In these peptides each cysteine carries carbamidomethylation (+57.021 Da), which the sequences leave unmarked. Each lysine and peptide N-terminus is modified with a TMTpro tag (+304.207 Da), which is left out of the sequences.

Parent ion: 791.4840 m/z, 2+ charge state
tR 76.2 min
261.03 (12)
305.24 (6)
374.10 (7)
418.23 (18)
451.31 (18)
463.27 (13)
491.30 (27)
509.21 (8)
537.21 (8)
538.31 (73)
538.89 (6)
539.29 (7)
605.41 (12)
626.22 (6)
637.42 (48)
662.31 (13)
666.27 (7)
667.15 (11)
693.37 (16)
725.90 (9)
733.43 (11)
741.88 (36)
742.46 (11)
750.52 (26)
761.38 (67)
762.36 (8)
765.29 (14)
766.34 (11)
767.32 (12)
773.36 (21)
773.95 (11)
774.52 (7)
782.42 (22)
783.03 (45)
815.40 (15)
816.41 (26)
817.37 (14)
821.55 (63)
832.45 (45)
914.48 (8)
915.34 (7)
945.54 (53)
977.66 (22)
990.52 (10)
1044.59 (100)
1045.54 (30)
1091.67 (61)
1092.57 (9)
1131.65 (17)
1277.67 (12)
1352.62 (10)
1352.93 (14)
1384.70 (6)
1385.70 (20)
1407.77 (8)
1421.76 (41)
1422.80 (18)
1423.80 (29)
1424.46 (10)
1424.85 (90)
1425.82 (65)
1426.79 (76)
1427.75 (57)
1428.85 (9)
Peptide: WNGVALVSK, 99%
Mods: only the fixed ones
Formula: C61[13C]14H122N14[15N]4O18
Backbone bonds with an ion: 8 of 8
Measured neutral mass: 1580.953 Da
Assignments:
261.03 (12) ?
305.24 (6) ?
374.10 (7) ?
418.23 (18) ?
451.31 (18) y1
463.27 (13) a1
491.30 (27) b1
509.21 (8) ?
537.21 (8) ?
538.31 (73) y2
538.89 (6) ?
539.29 (7) ?
605.41 (12) b2
626.22 (6) ?
637.42 (48) y3
662.31 (13) b3
666.27 (7) ?
667.15 (11) ?
693.37 (16) ?
725.90 (9) ?
733.43 (11) y4-NH3 or a4
741.88 (36) ?
742.46 (11) ?
750.52 (26) y4
761.38 (67) b4
762.36 (8) b4+i
765.29 (14) ?
766.34 (11) ?
767.32 (12) ?
773.36 (21) ?
773.95 (11) ?
774.52 (7) ?
782.42 (22) precursor-H2O^2
783.03 (45) ?
815.40 (15) b5-NH3
816.41 (26) ?
817.37 (14) ?
821.55 (63) y5
832.45 (45) b5
914.48 (8) ?
915.34 (7) ?
945.54 (53) b6
977.66 (22) y7
990.52 (10) ?
1044.59 (100) b7
1045.54 (30) b7+i
1091.67 (61) y8
1092.57 (9) y8+i
1131.65 (17) b8
1277.67 (12) ?
1352.62 (10) ?
1352.93 (14) ?
1384.70 (6) ?
1385.70 (20) ?
1407.77 (8) ?
1421.76 (41) ?
1422.80 (18) ?
1423.80 (29) ?
1424.46 (10) ?
1424.85 (90) ?
1425.82 (65) ?
1426.79 (76) ?
1427.75 (57) ?
1428.85 (9) ?

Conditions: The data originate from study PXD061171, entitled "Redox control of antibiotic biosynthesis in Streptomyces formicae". Organism: Streptomyces formicae. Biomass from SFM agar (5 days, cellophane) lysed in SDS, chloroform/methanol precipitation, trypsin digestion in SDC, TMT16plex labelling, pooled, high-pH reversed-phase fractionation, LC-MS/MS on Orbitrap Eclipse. Experimental condition: material: whole-cell biomass; medium: SFM agar; time: 5 days growth. Peptides were produced with trypsin as the protease. The mass spectrometer used was Orbitrap Eclipse, with CID as the fragmentation method. The fragment scans are low resolution (about ±0.5 m/z).